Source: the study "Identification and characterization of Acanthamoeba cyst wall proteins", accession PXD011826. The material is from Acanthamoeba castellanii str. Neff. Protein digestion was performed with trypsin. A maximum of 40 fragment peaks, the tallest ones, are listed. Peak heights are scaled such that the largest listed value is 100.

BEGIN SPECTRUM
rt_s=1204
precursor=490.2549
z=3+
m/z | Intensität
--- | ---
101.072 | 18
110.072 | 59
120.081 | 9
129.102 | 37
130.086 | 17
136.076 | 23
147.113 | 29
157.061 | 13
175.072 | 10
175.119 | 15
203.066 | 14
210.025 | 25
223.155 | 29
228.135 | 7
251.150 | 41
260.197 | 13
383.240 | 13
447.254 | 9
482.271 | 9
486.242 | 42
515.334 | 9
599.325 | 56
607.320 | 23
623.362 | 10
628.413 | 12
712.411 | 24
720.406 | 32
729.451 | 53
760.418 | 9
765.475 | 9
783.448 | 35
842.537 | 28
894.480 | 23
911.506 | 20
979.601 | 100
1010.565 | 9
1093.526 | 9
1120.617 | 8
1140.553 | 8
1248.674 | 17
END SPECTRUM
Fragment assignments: 175.119 y1 +R; 486.242 y4 +SHS; 599.325 y5 +I; 712.411 y6 +I; 783.448 y7 +A; 911.506 y8 +Q; 203.066 b2 +SD; 894.480 y8-NH3; 447.254 y8-H2O^2; 1120.617 y10-H2O; 1248.674 y11-H2O; 175.072 a2; 101.072 immonium Q; 110.072 immonium H
Proposed peptides:
  SDQQVQAIISHSR (confidence 0.99)
Mass error: -0.1 ppm | Explained intensity: 38% | Bond coverage: 7 of 12 | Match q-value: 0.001 | Taxon: Acanthamoeba castellanii | Observed mass: 1467.743 Da | Specificity: one end was not made by the enzyme | Residues the ladder does not order: S1-D2, Q3-V5, S10-S12